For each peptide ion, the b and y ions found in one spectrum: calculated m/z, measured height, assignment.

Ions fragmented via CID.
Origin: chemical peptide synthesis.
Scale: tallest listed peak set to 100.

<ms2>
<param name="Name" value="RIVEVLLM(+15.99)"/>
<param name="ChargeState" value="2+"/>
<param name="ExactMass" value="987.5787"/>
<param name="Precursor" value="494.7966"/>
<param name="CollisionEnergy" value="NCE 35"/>
<mz_array>166.053 270.192 279.137 355.732 369.261 392.221 412.274 597.372 620.332 710.456 719.401 823.540</mz_array>
<intensity_array>46 6 58 5 4 25 9 33 3 63 5 100</intensity_array>
<assignment>"y1" "b2" "y2" "b6++" "b3" "y3" "b7++" "b5" "y5" "b6" "y6" "b7"</assignment>
</ms2>

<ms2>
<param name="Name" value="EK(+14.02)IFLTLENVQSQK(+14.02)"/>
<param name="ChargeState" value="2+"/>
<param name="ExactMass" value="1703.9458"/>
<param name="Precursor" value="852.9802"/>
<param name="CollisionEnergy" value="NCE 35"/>
<mz_array>272.160 376.219 385.245 480.261 504.278 530.785 532.313 551.811 601.345 603.346 645.397 660.862 708.890 717.389 746.445 788.459 846.432 959.516 988.571 1060.563 1102.614 1173.647 1201.683 1320.716 1329.741 1416.773 1433.800 1544.832 1575.911</mz_array>
<intensity_array>8 8 16 1 9 1 13 1 11 3 28 3 2 39 9 49 17 46 16 100 4 38 14 66 9 5 27 4 1</intensity_array>
<assignment>"b2" "y3" "b3" "y8++" "y4" "y9++" "b4" "b9++" "b10++" "y5" "b5" "y11++" "b12++" "y6" "b6" "y13++" "y7" "y8" "b8" "y9" "b9" "y10" "b10" "y11" "b11" "b12" "y12" "b13" "y13"</assignment>
</ms2>

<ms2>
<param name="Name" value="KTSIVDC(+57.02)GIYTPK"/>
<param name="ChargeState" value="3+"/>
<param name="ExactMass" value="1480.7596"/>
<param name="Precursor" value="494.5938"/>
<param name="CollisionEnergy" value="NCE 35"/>
<mz_array>147.113 215.637 230.150 244.166 254.642 265.171 311.184 322.684 339.695 345.213 402.700 419.710 430.266 431.210 477.223 487.752 508.277 526.758 529.334 569.284 619.808 621.361 626.816 644.361 668.334 677.340 678.382 804.392 838.413 861.413 953.440 974.498</mz_array>
<intensity_array>2 3 3 10 4 2 8 5 9 18 16 21 20 14 35 41 100 8 25 17 14 14 8 10 6 5 31 8 5 10 3 3</intensity_array>
<assignment>"y1" "b4++" "b2" "y2" "y4++" "b5++" "y5++" "b6++" "y6++" "y3" "b7++" "y7++" "b4" "b8++" "y8++" "b9++" "y4" "y9++" "b5" "b10++" "b11++" "y5" "y11++" "b6" "b12++" "y12++" "y6" "b7" "y7" "b8" "y8" "b9"</assignment>
</ms2>